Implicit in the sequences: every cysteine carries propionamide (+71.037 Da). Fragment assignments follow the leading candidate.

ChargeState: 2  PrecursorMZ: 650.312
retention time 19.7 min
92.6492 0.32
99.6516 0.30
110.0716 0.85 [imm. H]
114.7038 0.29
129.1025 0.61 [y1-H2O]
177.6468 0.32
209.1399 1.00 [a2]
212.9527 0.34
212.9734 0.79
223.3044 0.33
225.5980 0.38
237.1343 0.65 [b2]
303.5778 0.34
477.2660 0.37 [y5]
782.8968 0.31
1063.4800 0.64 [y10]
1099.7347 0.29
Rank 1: HVDDQLDSGSVK
Confidence: low, 60%
Measured neutral mass: 1298.609 Da

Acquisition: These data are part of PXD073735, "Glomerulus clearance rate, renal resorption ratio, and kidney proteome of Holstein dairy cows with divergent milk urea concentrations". Derived from Bos taurus. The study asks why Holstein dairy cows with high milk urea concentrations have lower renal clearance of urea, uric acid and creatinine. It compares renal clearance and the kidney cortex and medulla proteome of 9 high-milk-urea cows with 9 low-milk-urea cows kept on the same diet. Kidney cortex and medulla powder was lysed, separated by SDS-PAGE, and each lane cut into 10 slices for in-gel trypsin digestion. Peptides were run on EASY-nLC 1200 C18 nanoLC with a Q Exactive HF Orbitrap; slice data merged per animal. The digest was prepared with trypsin. The mass spectrometer used for acquisition was Q Exactive HF.